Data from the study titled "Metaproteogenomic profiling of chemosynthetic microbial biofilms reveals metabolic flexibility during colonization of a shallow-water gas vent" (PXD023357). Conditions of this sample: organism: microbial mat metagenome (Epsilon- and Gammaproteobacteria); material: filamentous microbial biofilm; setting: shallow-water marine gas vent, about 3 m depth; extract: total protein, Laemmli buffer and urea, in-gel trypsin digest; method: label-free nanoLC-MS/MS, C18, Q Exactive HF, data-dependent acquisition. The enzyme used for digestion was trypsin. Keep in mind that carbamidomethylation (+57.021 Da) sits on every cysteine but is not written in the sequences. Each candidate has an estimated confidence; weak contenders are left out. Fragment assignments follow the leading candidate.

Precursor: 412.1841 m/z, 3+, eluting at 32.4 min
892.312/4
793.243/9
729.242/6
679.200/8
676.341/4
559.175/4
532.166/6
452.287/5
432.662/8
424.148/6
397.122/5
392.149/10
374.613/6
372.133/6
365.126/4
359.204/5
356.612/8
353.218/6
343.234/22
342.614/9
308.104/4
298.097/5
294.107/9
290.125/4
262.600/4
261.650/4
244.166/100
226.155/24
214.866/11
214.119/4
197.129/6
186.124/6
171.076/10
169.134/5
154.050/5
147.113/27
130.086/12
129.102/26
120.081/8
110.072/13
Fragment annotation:
244.166 y2
147.113 y1
129.102 y1-H2O
226.155 y2-H2O
343.234 y3
110.072 immonium H
130.086 y1-NH3
171.076 b2-CH4SO
793.243 b6
679.200 b5
197.129 int VP
186.124 int NV-CO
532.166 b4
372.133 b3
729.242 b6-CH4SO
397.122 b6²⁺
169.134 int VP-CO
298.097 int HC
214.119 int NV
892.312 b7
559.175 int HCM[Oxidation]N
Likeliest peptide: SM[Oxidation]HCM[Oxidation]NVVPK
Conf.: 0.99
Other possibilities: none close
Monoisotopic mass: 1233.5304 Da; Precursor mass error: +0.0 ppm; Matched intensity: 72%; Backbone bonds with an ion: 7 of 9; Measured neutral mass: 1233.530 Da